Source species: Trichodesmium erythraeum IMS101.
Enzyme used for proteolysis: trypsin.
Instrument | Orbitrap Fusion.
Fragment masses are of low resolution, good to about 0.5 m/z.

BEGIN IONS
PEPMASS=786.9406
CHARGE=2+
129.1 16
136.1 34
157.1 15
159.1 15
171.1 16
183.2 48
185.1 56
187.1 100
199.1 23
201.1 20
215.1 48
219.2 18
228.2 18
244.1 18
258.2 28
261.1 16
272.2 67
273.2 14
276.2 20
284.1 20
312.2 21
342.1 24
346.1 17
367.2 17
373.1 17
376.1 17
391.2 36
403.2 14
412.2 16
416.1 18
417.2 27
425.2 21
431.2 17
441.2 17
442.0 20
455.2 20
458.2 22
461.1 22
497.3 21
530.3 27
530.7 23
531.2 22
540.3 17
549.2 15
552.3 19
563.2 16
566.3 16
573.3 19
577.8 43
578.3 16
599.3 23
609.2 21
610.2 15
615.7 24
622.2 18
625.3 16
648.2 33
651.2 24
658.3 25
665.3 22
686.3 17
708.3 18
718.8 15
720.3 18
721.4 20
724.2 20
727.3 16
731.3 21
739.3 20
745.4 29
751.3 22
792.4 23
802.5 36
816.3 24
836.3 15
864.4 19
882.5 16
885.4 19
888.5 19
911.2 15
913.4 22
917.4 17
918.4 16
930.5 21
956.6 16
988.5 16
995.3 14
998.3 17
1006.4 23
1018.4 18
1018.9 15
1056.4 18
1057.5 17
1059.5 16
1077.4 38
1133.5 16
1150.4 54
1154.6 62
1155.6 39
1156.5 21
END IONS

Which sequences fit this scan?
TLGFPTANLQLAAQK
Reliability: almost certain

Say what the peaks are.
129.1: y1-H2O+, 187.1: a2+, 215.1: b2+, 244.1: a3+, 272.2: b3+, 346.1: y3+, 391.2: a4+, 417.2: y4+, 530.3: y5+, 577.8: y11++, 599.3: b6-H2O+, 658.3: y6+, 802.5: b8+, 885.4: y8+, 956.6: y9+, 1057.5: y10+, 1154.6: y11+, 1155.6: y11+ isotope

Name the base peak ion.
The peak at m/z 187.1 comes from a2+, that is, the first 2 residues (TL), charge 1+, minus CO.

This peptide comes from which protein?
Bifunctional riboflavin kinase/FMN adenylyltransferase (Tery_1864, Q114F4), residues 249 to 263.

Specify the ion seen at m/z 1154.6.
m/z 1154.6: y11+, the last 11 residues (PTANLQLAAQK), charge 1+.

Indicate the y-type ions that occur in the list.
y3, y4, y5, y6, y8, y9, y10 and y11.